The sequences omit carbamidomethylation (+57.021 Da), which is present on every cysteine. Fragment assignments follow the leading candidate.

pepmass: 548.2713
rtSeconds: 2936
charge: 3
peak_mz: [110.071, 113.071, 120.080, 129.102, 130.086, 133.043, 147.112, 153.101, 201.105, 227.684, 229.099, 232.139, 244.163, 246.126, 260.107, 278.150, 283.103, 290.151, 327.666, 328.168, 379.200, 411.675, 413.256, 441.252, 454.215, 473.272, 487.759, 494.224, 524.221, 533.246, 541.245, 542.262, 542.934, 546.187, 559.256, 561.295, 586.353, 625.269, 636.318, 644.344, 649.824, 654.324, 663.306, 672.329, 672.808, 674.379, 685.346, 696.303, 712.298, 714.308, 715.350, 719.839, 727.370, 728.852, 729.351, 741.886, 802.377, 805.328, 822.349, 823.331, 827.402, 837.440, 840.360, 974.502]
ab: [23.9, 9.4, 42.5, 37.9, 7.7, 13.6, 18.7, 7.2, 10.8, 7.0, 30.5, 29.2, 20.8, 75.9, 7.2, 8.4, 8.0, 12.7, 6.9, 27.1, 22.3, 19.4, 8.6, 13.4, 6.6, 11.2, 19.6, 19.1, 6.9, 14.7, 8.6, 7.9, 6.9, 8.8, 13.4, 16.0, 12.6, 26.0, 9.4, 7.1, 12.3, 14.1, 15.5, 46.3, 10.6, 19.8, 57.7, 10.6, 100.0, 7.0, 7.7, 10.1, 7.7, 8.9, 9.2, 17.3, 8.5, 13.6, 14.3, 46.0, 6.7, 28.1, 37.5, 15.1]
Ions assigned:
* 232.139 = y2 +GR
* 561.295 = y5 +TLD
* 674.379 = y6 +I
* 837.440 = y7 +Y
* 974.502 = y8 +H
* 649.824 = y12 2+
* 685.346 = y13 2+ +A
* 741.886 = y14 2+ +L
* 533.246 = b10-NH3 2+
* 133.043 = a1
* 246.126 = a2
* 542.262 = precursor-H2O 3+
* 283.103 = internal AN[-17.0265]GG
* 110.071 = imm H
Call: CLAN[-17.0265]GGIHYITLDGR (prob. 70%); or anything else (prob. 30%)

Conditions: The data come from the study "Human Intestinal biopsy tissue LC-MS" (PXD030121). Species sampled: Homo sapiens. Proteomic analysis of colon biopsy tissue from ulcerative colitis patients, comparing responders and non-responders to infliximab, and severe versus mild disease without infliximab history. The aim is to identify candidate drug targets and predictors of non-response to infliximab. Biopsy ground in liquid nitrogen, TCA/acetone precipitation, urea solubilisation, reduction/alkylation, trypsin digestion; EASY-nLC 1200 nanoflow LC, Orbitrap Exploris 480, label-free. Conditions of this sample: material: colon biopsy tissue; clinical group: severe ulcerative colitis; treatment: none (no infliximab history). Proteolysis: trypsin. Run on Orbitrap Exploris 480, fragmented with HCD.